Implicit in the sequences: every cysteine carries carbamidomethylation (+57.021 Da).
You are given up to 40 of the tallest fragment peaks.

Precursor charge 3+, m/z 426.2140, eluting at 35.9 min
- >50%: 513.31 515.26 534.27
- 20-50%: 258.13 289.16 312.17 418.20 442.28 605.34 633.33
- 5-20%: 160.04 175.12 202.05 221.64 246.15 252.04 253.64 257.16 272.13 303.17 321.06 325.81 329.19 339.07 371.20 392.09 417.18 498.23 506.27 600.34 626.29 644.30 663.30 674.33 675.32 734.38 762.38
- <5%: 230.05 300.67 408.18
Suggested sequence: VRDYVEPENR
Probability correct: 0.99
Could also be: -
Theoretical neutral mass: 1275.6208 Da | Cleavages seen: 7 of 9 | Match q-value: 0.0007 | Precursor neutral mass: 1275.620 Da | Residues whose order the peaks leave open: V1-D3
Peak labels:
  175.12 y1
  258.13 y4^2
  272.13 y2-NH3
  289.16 y2
  371.20 b3
  418.20 y3
  498.23 y4-NH3
  506.27 a4
  515.26 y4
  534.27 b4
  605.34 a5
  626.29 y5-H2O
  633.33 b5
  644.30 y5
  734.38 a6
  762.38 b6

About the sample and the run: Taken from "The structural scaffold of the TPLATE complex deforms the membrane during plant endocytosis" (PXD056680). Organism(s): Arabidopsis thaliana. The study determines the structure and flexibility of the plant TPLATE endocytic complex by integrative structural approaches including crosslinking mass spectrometry. Protein digestion was performed with trypsin.